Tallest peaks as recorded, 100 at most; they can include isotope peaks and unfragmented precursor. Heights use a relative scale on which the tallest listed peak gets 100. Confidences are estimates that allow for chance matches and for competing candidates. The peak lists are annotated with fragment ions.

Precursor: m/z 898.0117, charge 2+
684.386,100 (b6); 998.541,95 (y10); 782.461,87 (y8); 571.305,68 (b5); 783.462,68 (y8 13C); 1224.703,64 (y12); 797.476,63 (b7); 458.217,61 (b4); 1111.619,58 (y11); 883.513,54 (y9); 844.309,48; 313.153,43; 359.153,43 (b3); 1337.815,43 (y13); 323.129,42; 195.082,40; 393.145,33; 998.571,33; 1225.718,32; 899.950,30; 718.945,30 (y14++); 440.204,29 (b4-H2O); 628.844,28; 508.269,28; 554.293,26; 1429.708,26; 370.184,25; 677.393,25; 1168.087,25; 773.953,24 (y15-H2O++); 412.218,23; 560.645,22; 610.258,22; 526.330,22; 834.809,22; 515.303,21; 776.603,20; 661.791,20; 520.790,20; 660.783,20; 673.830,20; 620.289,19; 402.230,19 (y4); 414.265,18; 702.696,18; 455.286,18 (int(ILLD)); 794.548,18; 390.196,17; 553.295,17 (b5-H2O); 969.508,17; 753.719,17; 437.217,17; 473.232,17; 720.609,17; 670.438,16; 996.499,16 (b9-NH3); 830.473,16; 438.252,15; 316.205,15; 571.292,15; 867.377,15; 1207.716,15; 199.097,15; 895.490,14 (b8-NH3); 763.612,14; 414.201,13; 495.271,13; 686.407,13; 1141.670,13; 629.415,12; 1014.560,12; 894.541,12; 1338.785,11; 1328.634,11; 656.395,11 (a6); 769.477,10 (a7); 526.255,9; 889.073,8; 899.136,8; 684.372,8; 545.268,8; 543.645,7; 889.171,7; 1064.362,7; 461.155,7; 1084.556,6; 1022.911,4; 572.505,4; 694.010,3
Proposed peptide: ETQVILLDTPGLISPAK
Assignment confidence: 90%
Modified residues: none
Calculated mass: 1794.0139 Da
Precursor error: -2.8 ppm
Matched intensity: 45%
Protein match: GTPase Era, mitochondrial (ERAL1, A5PK43)
Protein positions: 160-176
Observed mass: 1794.009 Da
Order taken from the database: E1-Q3, P10-I13, S14-K17

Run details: The sample comes from Bos taurus. The study compares the proteome of bovine embryos developed in vivo (recovered from superovulated, inseminated donors) with embryos produced in vitro, to assess the maternal contribution to early development. Pools of 4 grade-1 embryos at five stages (4-6 cell, 8-12 cell, morula, compact morula, blastocyst) were analysed by label-free quantitative nanoLC-MS/MS, with 3-4 pools per origin and stage. The proteins were cleaved with trypsin. Recorded on timsTOF.